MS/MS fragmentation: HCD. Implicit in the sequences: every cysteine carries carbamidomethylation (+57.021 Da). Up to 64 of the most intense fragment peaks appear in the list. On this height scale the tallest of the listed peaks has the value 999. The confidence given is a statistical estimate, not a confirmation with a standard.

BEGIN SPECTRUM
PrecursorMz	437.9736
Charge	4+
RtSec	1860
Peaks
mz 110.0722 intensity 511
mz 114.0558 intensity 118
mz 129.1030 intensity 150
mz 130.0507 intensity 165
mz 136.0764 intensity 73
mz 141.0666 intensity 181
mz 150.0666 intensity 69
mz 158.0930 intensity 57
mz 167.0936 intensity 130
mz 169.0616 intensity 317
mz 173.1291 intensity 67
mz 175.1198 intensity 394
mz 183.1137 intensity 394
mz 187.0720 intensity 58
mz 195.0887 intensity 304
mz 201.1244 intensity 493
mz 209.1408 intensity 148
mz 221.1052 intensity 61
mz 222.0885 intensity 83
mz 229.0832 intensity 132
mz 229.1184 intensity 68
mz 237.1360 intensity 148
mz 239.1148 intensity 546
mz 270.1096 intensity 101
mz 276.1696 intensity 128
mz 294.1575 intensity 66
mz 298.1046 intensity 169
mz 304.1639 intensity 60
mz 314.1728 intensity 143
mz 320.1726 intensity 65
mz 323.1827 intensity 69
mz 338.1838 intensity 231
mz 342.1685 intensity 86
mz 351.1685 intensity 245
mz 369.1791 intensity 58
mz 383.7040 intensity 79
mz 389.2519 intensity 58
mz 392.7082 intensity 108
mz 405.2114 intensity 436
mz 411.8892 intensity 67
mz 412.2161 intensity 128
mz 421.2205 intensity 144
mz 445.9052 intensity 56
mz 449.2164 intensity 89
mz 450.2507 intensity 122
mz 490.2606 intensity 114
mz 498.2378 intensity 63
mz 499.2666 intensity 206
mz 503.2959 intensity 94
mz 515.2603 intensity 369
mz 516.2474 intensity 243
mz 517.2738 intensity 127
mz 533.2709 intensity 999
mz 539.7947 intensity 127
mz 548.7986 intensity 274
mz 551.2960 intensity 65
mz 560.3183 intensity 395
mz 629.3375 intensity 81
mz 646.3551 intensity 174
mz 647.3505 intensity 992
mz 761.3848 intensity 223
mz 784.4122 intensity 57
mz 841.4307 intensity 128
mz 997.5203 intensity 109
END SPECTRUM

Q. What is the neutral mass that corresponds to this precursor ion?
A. Multiplying (m/z − 1.00728) by 4 gives a neutral mass of 1747.865 Da.

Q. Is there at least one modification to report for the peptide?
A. No modification to report.

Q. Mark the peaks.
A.
imm. H: 110.0722
y1-17: 158.0930
int(GH-28): 167.0936
b2-18: 169.0616
int(VT-28): 173.1291
y1: 175.1198
int(VT-18): 183.1137
b2: 187.0720
int(GH): 195.0887
int(VT): 201.1244
int(HV-28): 209.1408
int(TH-18): 221.1052
int(EV): 229.1184
int(HV): 237.1360
int(TH): 239.1148
y2: 276.1696
int(HVG): 294.1575
b3-18: 298.1046
y9^3: 314.1728
int(VTH-18): 320.1726
int(VTH): 338.1838
y7-18^2: 383.7040
y3: 389.2519
y7^2: 392.7082
y12^3: 411.8892
y8-18^2: 412.2161
y8^2: 421.2205
y10-18^2: 490.2606
y10^2: 499.2666
y4: 503.2959
y11-18^2: 539.7947
y11^2: 548.7986
y5: 560.3183
y6-18: 629.3375
y6: 647.3505
y7: 784.4122
y8: 841.4307
y10: 997.5203

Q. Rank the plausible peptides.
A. EGEVTHVGVGHSGNITR (99%)

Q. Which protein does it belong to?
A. Cilia- and flagella-associated protein 52 (CFAP52, Q8N1V2), residues 576 to 592.

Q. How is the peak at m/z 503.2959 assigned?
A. At m/z 503.2959: y4, corresponding to the last 4 residues (NITR), charge 1+.